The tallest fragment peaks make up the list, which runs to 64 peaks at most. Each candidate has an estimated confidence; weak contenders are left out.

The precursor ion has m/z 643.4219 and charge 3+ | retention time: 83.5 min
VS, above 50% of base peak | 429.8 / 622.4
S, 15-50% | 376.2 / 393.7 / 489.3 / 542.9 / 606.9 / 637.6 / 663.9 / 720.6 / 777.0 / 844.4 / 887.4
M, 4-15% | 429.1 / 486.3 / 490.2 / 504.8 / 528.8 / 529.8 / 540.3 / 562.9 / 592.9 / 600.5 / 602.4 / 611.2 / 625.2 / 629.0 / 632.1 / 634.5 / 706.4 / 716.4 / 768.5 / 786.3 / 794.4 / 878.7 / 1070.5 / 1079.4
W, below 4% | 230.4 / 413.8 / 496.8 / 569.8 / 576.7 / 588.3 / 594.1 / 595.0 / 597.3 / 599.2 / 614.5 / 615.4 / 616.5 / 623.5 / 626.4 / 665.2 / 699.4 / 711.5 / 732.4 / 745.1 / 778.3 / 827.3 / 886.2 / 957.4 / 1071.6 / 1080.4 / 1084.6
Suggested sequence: [TMT6plex]-K[TMT6plex]GVDLLQNLIK[TMT6plex]
Probability: 99%
Other possibilities: none found
Modified residues: a TMT 6/10/11-plex tag on the N-terminus, a TMT 6/10/11-plex tag on K1 and a TMT 6/10/11-plex tag on K11
Monoisotopic mass: 1927.2439 Da
Precursor mass error: +0.0 ppm
Share of listed intensity explained: 53%
Bond coverage: 7 of 10
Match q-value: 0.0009
Precursor neutral mass: 1927.244 Da
Matched peaks:
376.2  y1+
429.8  b4++
486.3  b5++
489.3  y2+
490.2  y2+ M+1
542.9  b6++
602.4  y3+
606.9  b7++
637.6  p-H2O+++
663.9  b8++
699.4  y4-NH3+
716.4  y4+
720.6  b9++
777.0  b10++
844.4  y5+
1070.5  y7+
1071.6  y7+ M+1
1084.6  b6+

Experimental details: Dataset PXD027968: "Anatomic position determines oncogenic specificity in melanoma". Species sampled: Homo sapiens. Experimental condition: strain: WM3918; material: melanoma cells; genotype: CRKL overexpression; extract: anti-V5 immunoprecipitation; multiplexed groups: V5-tagged CRKL bait (6 replicates) and untagged CRKL control (5 replicates). Cleavage enzyme: trypsin. Data were collected with CID fragmentation on Orbitrap Fusion Lumos. Fragments were measured at unit resolution, so match them within 0.5 m/z.